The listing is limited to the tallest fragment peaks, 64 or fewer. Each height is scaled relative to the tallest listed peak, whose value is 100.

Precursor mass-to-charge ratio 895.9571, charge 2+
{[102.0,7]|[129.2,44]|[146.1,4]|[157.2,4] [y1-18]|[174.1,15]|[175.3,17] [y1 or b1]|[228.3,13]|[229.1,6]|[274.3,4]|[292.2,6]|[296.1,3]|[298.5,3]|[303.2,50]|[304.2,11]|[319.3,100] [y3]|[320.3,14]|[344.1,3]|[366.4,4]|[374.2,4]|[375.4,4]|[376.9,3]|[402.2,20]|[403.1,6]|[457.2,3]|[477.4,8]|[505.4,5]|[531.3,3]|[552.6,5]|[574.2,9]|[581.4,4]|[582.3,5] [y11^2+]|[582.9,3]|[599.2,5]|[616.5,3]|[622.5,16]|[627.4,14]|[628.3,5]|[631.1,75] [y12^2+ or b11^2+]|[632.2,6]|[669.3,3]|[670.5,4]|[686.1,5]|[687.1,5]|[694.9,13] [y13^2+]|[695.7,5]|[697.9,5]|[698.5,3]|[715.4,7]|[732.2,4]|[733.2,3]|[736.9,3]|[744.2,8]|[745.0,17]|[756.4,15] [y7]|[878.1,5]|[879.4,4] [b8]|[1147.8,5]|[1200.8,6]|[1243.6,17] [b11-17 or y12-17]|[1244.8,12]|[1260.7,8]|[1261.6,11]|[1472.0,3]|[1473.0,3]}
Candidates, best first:
1. (carb)-MEVKPPPGRPQPDSGR, 75%
2. something else, 25%

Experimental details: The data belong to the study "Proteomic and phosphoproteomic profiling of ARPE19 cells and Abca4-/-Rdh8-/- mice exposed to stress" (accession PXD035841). Organisms in this study: Homo sapiens and Mus musculus. Recorded for this sample: genotype: Abca4-/-Rdh8-/- double knockout; material: retina. Proteins were cut into peptides with trypsin. The instrument in this experiment was Orbitrap Fusion Lumos; ions were fragmented by HCD. Low-resolution MS/MS; allow 0.5 m/z on fragment masses.